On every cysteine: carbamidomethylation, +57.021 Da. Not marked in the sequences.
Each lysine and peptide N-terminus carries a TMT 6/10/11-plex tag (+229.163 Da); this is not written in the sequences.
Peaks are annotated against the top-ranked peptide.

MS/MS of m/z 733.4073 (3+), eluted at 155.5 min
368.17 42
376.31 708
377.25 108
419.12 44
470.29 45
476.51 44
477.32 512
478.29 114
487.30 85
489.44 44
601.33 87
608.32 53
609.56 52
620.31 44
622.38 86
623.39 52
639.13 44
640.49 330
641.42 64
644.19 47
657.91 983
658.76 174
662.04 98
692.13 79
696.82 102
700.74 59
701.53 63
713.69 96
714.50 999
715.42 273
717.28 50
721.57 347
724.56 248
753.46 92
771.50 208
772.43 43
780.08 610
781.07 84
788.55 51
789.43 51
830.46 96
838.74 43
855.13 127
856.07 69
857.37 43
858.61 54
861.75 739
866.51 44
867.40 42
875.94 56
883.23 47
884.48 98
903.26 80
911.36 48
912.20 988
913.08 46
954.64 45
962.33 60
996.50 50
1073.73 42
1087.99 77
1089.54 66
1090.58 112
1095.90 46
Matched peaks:
- y1, 376.31
- y1 M+1, 377.25
- y2, 477.32
- y2 M+1, 478.29
- b2, 487.30
- b8(2+), 601.33
- y3-H2O, 622.38
- y3, 640.49
- y3 M+1, 641.42
- b9(2+), 657.91
- b10(2+), 714.50
- y4-H2O, 753.46
- y4, 771.50
- y4 M+1, 772.43
- b11(2+), 780.08
- b5, 830.46
- b12(2+), 861.75
- y5-H2O, 866.51
- y5, 884.48
- b13(2+), 912.20
Peptide call: WAPFVQENLLMYTK
Est. probability: 99%
Other possibilities: none close
Mods: only the fixed ones | Molecular formula: C99[13C]8H162N20[15N]2O25S | Precursor mass error: -0.5 ppm | Matched intensity: 67% | From protein: Sphingomyelin phosphodiesterase 4 (SMPD4, Q9NXE4) | Species: Homo sapiens | Measured neutral mass: 2197.200 Da

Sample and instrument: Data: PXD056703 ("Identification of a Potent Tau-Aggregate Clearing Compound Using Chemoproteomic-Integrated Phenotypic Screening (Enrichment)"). The specimen is from Homo sapiens. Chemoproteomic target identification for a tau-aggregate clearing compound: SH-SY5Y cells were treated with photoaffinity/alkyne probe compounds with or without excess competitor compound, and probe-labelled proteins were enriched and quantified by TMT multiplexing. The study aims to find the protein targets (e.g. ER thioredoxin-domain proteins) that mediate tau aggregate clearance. Experimental condition: strain: SH-SY5Y; material: cell lysate; extract: streptavidin enrichment of probe-labelled proteins. Digestion was done with trypsin. The mass spectrometer used was Orbitrap Fusion Lumos, with CID as the fragmentation method. Fragment m/z values are accurate only to about 0.5.